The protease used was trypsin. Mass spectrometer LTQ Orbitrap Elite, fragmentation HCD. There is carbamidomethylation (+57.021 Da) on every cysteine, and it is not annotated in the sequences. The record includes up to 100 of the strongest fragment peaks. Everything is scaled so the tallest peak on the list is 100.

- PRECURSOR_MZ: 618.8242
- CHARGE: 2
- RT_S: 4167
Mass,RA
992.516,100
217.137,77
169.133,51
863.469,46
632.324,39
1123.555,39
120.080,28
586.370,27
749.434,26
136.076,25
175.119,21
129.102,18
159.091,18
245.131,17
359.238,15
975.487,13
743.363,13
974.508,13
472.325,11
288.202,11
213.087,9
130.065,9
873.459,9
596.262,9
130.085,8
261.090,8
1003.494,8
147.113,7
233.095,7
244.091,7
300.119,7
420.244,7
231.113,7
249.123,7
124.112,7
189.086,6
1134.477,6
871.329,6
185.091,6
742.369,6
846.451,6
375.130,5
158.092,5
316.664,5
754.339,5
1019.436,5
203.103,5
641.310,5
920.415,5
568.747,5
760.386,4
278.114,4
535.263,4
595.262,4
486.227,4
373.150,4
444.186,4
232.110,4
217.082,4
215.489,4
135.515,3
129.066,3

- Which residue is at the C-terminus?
  It is arginine (R).

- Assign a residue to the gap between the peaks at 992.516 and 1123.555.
  For a gap of 131.039, the match is methionine (M), with residue mass 131.040.

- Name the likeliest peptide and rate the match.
  IMENYNIALR
Certainty: 99%
Other candidates: nothing close

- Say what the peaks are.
  136.076,Y immonium
158.092,y1-NH3
175.119,y1
217.137,a2
233.095,internal ME-CO
244.091,internal EN
245.131,b2
261.090,internal ME
278.114,internal NY
288.202,y2
359.238,y3
375.130,internal MEN
472.325,y4
586.370,y5
749.434,y6
846.451,y7-NH3
863.469,y7
974.508,y8-H2O
975.487,y8-NH3
992.516,y8
1123.555,y9

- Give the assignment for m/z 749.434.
  The peak at m/z 749.434 is the ion y6, which here means the last 6 residues (YNIALR), charge 1+.